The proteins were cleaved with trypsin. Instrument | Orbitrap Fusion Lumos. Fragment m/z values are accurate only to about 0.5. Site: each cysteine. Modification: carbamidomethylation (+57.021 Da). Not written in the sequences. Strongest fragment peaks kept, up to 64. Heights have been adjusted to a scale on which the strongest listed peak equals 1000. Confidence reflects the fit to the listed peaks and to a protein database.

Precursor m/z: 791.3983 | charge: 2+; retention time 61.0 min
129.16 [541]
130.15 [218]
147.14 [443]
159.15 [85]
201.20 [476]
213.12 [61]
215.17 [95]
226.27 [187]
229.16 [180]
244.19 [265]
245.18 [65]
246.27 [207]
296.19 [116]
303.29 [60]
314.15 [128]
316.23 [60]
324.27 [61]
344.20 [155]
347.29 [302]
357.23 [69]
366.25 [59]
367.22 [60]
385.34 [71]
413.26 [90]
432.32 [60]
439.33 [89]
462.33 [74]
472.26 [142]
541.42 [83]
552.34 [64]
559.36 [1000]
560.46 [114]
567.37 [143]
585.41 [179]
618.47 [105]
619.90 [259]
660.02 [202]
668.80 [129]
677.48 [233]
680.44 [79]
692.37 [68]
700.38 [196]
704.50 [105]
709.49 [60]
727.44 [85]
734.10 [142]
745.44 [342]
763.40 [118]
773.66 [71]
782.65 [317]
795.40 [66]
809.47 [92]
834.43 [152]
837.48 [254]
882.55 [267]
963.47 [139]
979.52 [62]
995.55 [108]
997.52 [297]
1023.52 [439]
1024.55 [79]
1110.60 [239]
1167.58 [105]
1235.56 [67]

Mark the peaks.
y1 +K 147.14, y2 +V 246.27, y3 +T 347.29, y4 +D 462.33, y5 +P 559.36, y6 +W 745.44, y7 +H 882.55, y8 +D 997.52, y9 +L 1110.60, y10 2+ +K 619.90, y11 2+ +D 677.48, y12 2+ +L 734.10, b2 +DL 229.16, b3 +D 344.20, b4 +K 472.26, b5 +L 585.41, b6 +D 700.38, b7 +H 837.48, b8 +W 1023.52, b10 +PD 1235.56, b10 2+ 618.47, y1-H2O 129.16, y5-H2O 541.42, y6-H2O 727.44, y8-H2O 979.52, b5-H2O 567.37, a2 201.20, a3 316.23, a7 809.47, a8 995.55, parent-H2O 2+ 782.65, immonium W 159.15, y5 13C 560.46, b8 13C 1024.55

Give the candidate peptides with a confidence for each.
#1 DLDKLDHWPDTVK (confidence 99%)

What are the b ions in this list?
b2, b3, b4, b5, b6, b7, b8 and b10.